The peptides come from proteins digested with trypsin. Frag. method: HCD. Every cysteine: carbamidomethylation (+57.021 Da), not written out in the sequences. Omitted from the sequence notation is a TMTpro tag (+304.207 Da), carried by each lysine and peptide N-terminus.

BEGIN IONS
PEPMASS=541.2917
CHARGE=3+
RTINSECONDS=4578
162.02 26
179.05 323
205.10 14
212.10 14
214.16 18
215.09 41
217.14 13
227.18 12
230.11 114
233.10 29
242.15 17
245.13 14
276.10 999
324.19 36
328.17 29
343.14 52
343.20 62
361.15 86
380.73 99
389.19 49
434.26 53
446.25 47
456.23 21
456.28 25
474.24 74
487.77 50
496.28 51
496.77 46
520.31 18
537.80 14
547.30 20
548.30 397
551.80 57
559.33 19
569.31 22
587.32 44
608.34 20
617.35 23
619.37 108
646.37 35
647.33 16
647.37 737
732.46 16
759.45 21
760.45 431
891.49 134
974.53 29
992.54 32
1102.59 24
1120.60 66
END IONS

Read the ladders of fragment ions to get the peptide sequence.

Precursor m/z 541.2917, charge 3+, neutral mass 1620.853 Da.

Starting from water plus a proton (19.018), the y series reads from the C-terminus:
y1 179.05: +160.03 = C(+57.02)
y2 276.10: +97.05 = P
y3 389.19: +113.09 = L/I
From: last y ion; to: whole peptide (MH+); difference: 1232.67 = an open gap

The b ions, taken from the N-terminus, build up from a proton (1.007):
b1 434.26: +433.25 = E with the terminal +304.21
b2 548.30: +114.04 = N
b3 647.37: +99.07 = V
b4 760.45: +113.08 = L/I
b5 891.49: +131.04 = M
b6 992.54: +101.05 = T
b7 1120.60: +128.06 = Q

Given the precursor mass, the b ion at 1120.60 and the y ion at 389.19 break bonds that are 113.08 apart: L/I

Matched peptide: ENVIMTQILPC. Calculated mass: 1620.854 Da. The mass differences alone cannot distinguish L from I.

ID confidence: firm
Annotation: y1 179.05; y2 276.10; y3 389.19; b1 434.26; b2 548.30; b3 647.37; b4 760.45; b5 891.49; b6 992.54; b7 1120.60; b6-H2O 974.53; b7-H2O 1102.59; a2 520.31; a3 619.37; a4 732.46; int. MT-CO 205.10; int. TQ-H2O 212.10; int. QI-CO 214.16; int. MT-H2O 215.09; int. IM-CO 217.14; int. IL 227.18; int. TQ 230.11; int. MT 233.10; int. QI 242.15; int. IM 245.13; int. MTQ-H2O 343.14; int. TQI 343.20; int. MTQ 361.15; int. TQIL 456.28; int. IMTQ 474.24